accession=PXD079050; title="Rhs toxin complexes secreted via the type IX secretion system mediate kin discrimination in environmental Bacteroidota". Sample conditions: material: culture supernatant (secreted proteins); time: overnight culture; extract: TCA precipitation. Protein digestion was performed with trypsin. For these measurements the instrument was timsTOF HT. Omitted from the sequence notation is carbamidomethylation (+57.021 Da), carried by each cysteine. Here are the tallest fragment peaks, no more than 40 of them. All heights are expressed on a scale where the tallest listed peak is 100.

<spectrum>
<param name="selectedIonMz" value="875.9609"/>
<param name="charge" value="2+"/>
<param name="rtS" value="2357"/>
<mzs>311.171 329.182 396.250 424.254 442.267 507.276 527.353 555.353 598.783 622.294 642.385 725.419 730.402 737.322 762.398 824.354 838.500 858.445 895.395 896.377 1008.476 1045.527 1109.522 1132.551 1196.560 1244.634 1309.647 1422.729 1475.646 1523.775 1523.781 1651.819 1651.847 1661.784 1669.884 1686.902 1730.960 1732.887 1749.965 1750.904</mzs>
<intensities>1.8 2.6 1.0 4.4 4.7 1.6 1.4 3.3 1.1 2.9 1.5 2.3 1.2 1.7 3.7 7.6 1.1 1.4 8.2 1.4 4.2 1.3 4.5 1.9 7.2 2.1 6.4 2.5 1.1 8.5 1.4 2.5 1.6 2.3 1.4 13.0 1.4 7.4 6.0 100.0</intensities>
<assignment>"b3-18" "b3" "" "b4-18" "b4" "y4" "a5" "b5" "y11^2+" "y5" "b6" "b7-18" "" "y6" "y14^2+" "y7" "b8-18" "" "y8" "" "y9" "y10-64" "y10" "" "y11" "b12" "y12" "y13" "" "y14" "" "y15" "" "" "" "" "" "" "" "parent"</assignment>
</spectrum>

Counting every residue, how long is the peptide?
Residues: 16.

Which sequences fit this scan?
{"VQTILSTLASDDM(+15.99)KGR": "99%"}

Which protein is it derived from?
Peptidase M28 (D1632_03190, A0A3M7LE16), residues 29 to 44; the same sequence is also encoded elsewhere (other genes: 1).